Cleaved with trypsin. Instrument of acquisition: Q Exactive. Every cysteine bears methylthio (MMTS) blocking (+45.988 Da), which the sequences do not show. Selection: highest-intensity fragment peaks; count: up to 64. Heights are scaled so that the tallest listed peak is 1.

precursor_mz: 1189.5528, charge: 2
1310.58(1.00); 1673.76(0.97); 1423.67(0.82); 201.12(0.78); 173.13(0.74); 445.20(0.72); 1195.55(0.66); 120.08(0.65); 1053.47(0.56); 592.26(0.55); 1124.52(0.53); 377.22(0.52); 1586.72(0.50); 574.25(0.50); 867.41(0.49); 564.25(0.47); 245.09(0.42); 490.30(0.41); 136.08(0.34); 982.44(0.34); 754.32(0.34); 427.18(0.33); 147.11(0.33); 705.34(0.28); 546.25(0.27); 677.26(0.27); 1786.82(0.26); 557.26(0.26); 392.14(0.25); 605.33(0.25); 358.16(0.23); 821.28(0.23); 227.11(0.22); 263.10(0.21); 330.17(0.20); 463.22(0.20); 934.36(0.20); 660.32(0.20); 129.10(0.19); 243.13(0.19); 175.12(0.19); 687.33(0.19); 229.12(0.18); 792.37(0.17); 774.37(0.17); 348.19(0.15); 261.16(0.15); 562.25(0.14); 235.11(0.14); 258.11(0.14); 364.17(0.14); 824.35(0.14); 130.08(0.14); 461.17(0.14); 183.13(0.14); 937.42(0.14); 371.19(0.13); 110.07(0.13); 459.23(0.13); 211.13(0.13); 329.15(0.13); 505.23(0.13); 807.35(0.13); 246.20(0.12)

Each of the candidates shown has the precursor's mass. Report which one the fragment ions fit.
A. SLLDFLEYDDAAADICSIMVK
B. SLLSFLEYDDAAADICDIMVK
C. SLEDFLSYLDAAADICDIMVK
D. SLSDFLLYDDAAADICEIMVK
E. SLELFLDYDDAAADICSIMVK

SLEDFLSYLDAAADICDIMVK, listed as C.

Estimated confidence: 0.99
Fragment matches: y12 1310.58 | y15 1673.76 | y13 1423.67 | b2 201.12 | a2 173.13 | b4 445.20 | y11 1195.55 | imm F 120.08 | y9 1053.47 | b5 592.26 | y10 1124.52 | y3 377.22 | y14 1586.72 | b5-H2O 574.25 | y7 867.41 | y4 490.30 | imm Y 136.08 | y8 982.44 | y6 754.32 | b4-H2O 427.18 | y1 147.11 | b6 705.34 | y16 1786.82 | internal-EDF 392.14 | y5 605.33 | internal-LED 358.16 | internal-DF 263.10 | b3 330.17 | internal-DFLS 463.22 | y1-H2O 129.10 | internal-LE 243.13 | b6-H2O 687.33 | internal-LD 229.12 | b7 792.37 | b7-H2O 774.37 | internal-FLS 348.19 | internal-FL 261.16 | internal-DF-CO 235.11 | y1-NH3 130.08 | b8-H2O 937.42 | internal-LDAA 371.19 | internal-DIMV 459.23 | internal-DAAA 329.15 | internal-LEDF 505.23